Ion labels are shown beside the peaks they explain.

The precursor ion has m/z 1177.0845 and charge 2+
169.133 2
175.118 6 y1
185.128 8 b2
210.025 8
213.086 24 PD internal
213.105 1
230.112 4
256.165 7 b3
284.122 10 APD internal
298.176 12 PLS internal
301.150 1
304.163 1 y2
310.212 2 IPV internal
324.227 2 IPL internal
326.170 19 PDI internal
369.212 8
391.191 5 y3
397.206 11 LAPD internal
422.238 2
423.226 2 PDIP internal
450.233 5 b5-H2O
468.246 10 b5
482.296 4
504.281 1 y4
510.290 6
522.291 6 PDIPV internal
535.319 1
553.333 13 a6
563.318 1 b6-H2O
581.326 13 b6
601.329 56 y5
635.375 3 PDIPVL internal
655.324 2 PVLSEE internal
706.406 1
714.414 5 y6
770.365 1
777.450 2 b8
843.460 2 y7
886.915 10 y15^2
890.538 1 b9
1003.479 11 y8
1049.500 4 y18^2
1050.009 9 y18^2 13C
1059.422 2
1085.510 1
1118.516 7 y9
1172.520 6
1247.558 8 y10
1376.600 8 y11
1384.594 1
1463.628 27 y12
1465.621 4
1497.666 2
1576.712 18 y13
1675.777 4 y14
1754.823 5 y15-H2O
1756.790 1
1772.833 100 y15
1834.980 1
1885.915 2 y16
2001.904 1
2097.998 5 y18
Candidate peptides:
1) ALAPDIPVLSEEDC(+57.02)EIPLSER | 99%
Calculated mass: 2352.1519 Da
Precursor mass error: +1.1 ppm
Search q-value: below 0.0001
Protein match: 3'(2'),5'-bisphosphate nucleotidase CysQ (cysQ, Q9HU14)
Protein positions: 56-76
Organism: Pseudomonas aeruginosa
Residues whose order the peaks leave open: A1-L2, P4-D5

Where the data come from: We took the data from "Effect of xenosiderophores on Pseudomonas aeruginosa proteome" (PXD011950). Sample from Pseudomonas aeruginosa PAO1. The sample: strain: PAO1; material: cell lysate; medium: iron-starvation medium. Cleaved with trypsin. Source instrument: Q Exactive.